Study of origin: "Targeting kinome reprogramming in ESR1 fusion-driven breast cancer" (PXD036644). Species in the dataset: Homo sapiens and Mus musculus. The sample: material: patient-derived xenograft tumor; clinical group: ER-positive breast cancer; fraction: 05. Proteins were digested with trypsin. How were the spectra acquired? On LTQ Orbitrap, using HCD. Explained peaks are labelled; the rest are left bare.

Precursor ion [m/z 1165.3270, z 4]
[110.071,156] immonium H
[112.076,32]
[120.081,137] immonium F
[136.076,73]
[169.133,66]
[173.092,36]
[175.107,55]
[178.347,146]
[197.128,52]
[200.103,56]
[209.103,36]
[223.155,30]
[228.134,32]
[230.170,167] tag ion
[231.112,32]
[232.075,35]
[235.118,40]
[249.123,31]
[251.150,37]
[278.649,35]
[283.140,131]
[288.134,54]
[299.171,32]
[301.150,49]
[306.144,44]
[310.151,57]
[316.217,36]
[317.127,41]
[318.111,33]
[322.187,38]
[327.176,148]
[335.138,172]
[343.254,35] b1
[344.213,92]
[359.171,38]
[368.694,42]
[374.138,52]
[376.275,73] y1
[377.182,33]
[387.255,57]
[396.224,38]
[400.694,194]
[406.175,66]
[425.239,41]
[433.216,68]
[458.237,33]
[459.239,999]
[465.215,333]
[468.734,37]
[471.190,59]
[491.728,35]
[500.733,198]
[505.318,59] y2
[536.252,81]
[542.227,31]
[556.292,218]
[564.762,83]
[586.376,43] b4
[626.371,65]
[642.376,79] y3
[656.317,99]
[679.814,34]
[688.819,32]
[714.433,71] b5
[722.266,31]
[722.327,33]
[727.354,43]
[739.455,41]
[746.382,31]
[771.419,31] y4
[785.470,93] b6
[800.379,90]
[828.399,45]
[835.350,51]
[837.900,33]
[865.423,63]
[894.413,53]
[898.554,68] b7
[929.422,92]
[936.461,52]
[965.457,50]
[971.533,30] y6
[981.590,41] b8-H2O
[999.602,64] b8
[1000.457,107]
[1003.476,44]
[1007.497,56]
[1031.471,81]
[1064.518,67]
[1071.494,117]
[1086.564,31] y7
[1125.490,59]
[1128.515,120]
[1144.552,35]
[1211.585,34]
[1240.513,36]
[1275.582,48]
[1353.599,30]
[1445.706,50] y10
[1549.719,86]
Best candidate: [TMT6plex]-LTAAQALTHPFFEPFRDPEEETEAQQPFDDSLEHEK[TMT6plex]
Certainty: fairly high, 90%
Modified residues: a TMT 6/10/11-plex tag on the N-terminus and a TMT 6/10/11-plex tag on K36
Molecular formula: C203[13C]8H311N49[15N]2O68
Error: +2.9 ppm
Share of listed intensity explained: 16%
Backbone bonds with an ion: 13 of 35
Source protein: Mitogen-activated protein kinase 13 (MAPK13, O15264)
Protein's organism: Homo sapiens
Observed mass: 4657.279 Da
Stretches of unproven order: T2-A4, H9-Q26, P27-D29, S31-L32